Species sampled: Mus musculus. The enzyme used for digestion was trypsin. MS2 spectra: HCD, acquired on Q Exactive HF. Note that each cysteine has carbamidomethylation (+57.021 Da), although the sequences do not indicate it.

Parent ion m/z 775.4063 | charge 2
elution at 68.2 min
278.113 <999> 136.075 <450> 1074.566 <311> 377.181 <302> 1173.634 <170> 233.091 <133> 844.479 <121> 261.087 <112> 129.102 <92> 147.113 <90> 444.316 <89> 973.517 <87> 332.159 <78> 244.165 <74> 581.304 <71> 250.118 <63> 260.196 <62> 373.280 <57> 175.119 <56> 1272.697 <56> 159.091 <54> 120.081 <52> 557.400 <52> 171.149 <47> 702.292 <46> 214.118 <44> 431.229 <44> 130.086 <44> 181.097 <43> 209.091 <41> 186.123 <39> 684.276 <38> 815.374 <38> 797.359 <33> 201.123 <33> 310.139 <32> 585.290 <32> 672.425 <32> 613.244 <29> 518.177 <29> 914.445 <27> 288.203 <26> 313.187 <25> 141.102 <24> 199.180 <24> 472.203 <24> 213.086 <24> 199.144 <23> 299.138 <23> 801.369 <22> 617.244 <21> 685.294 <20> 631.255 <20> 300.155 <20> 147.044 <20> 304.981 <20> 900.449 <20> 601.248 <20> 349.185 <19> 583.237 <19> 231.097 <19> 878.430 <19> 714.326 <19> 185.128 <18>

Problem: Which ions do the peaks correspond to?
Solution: y1 = 147.113; y2 = 260.196; y3 = 373.280; y4 = 444.316; y5 = 557.400; y6 = 672.425; y8 = 844.479; y9 = 973.517; y10 = 1074.566; y11 = 1173.634; y12 = 1272.697; b2 = 278.113; b3 = 377.181; y1-H2O = 129.102; y1-NH3 = 130.086; b2-NH3 = 261.087; a2 = 250.118; a3 = 349.185; int VV-CO = 171.149; int IA = 185.128; int NV-CO = 186.123; int VV = 199.144; int VT = 201.123; int TE-H2O = 213.086; int NV = 214.118; int TE = 231.097; int DIA = 300.155; int NVV = 313.187; imm Y = 136.075

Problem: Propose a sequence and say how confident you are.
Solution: YNVVTEGN(deam)DIALLK (probable)

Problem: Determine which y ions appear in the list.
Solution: y1, y2, y3, y4, y5, y6, y8, y9, y10, y11 and y12.

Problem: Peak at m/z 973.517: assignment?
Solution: m/z 973.517 is assigned as y9, that is, the last 9 residues (EGNDIALLK), charge 1+.